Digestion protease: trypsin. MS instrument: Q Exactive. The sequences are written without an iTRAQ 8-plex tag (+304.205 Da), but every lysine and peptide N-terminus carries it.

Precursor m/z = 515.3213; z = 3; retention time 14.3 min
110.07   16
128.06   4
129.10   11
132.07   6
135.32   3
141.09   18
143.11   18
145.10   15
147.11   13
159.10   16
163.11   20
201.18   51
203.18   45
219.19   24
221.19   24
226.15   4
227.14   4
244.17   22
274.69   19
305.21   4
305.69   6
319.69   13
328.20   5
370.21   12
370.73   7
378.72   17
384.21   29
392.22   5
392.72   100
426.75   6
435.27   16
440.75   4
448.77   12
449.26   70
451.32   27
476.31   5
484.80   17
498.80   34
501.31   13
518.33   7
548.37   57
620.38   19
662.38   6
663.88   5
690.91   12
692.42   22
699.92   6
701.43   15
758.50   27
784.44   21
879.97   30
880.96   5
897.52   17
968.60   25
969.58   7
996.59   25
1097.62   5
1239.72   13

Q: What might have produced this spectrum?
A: GRHEIVPK (99%)

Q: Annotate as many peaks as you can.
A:
* 451.32 = y1
* 548.37 = y2
* 274.69 = y2^2
* 518.33 = b2
* 328.20 = b3^2
* 784.44 = b4
* 392.72 = b4^2
* 897.52 = b5
* 449.26 = b5^2
* 996.59 = b6
* 498.80 = b6^2
* 501.31 = b2-NH3
* 319.69 = b3-NH3^2
* 384.21 = b4-NH3^2
* 440.75 = b5-NH3^2
* 968.60 = a6
* 110.07 = imm. H
* 305.21 = cleaved tag

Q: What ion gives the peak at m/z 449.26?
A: The ion at m/z 449.26 is b5^2, corresponding to the first 5 residues (GRHEI), charge 2+.

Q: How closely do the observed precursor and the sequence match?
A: Using the theoretical m/z of 515.3225, one obtains an error of -2.3 ppm.

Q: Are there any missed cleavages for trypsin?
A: Yes, 1: after R2.

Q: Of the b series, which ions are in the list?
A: b2, b3, b4, b5 and b6.